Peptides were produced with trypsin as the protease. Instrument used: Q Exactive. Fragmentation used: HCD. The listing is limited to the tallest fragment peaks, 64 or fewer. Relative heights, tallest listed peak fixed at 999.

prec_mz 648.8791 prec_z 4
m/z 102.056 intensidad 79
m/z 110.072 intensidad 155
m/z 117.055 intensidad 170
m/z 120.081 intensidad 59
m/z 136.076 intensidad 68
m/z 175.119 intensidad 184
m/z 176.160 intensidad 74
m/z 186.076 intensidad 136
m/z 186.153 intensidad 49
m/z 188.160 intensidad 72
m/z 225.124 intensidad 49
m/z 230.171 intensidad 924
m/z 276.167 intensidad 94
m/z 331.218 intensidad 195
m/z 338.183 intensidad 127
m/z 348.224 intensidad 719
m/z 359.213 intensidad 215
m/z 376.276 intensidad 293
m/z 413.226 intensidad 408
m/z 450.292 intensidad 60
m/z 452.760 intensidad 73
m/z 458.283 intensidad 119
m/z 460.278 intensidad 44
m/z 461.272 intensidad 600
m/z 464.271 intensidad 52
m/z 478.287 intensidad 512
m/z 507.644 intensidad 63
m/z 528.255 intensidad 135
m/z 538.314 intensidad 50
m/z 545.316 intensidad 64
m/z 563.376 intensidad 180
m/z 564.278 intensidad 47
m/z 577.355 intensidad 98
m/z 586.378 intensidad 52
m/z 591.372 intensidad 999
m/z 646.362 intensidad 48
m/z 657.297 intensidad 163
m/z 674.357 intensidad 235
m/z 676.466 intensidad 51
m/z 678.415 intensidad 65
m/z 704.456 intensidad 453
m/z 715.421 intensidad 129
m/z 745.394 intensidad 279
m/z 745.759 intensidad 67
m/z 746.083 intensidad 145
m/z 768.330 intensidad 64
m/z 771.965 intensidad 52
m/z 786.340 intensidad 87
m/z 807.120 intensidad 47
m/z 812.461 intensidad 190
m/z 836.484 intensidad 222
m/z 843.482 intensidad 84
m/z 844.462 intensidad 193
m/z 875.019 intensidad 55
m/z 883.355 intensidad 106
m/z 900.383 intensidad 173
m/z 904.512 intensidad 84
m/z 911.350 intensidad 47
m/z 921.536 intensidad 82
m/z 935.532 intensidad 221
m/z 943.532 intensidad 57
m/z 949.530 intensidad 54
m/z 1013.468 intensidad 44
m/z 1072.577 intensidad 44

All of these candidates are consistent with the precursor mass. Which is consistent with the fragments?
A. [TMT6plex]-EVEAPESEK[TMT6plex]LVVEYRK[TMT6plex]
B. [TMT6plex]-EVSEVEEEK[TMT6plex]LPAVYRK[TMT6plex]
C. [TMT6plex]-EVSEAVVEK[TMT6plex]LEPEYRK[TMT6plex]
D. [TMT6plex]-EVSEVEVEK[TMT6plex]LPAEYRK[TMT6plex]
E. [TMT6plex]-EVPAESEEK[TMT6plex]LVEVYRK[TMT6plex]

Candidate C. How many b and y ions match? 5 for A, 7 for B, 18 for C, 7 for D and 5 for E.

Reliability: almost certain
Assigned peaks: 376.28 [y1] | 348.22 [y3^2+] | 921.54 [y5] | 461.27 [y5^2+] | 507.64 [y8^3+] | 875.02 [y10^2+] | 359.21 [b1] | 458.28 [b2] | 545.32 [b3] | 674.36 [b4] | 745.39 [b5] | 844.46 [b6] | 943.53 [b7] | 1072.58 [b8] | 715.42 [b9^2+] | 771.97 [b10^2+] | 836.48 [b11^2+] | 949.53 [b13^2+] | 678.42 [y3-17] | 904.51 [y5-17] | 452.76 [y5-17^2+] | 331.22 [a1] | 646.36 [a4] | 586.38 [int(VEK[TMT6plex])] | 102.06 [immonium E] | 136.08 [immonium Y] | 230.17 [cleaved tag]